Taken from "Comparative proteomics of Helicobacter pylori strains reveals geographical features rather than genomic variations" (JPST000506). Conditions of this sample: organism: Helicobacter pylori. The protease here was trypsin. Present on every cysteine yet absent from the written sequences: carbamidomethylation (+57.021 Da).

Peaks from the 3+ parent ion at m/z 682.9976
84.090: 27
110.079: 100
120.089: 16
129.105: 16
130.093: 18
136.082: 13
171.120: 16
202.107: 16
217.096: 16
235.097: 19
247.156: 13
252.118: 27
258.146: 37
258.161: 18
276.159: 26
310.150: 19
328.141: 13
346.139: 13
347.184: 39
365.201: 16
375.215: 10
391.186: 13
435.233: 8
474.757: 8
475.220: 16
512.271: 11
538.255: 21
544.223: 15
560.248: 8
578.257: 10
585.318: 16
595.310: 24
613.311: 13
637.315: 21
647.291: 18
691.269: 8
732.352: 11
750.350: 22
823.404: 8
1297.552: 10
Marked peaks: 276.159 (y2) | 391.186 (y3) | 538.255 (y4) | 637.315 (y5) | 823.404 (y7) | 252.118 (b2) | 365.201 (b3) | 512.271 (b4) | 613.311 (b5) | 750.350 (b6) | 474.757 (b8²⁺) | 129.105 (y1-H2O) | 258.146 (y2-H2O) | 310.150 (y5-H2O²⁺) | 347.184 (b3-H2O) | 595.310 (b5-H2O) | 732.352 (b6-H2O) | 647.291 (b11-H2O²⁺) | 585.318 (a5) | 475.220 (int(PTEF))
Candidates, best first:
1. HNLFTHPTEFSVVFDEK (confidence 0.99)
Molecular formula: C95H135N23O28
Calculated monoisotopic mass: 2045.9847 Da
Mass error: -6.7 ppm
Share of listed intensity explained: 51%
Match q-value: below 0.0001
Measured neutral mass: 2045.971 Da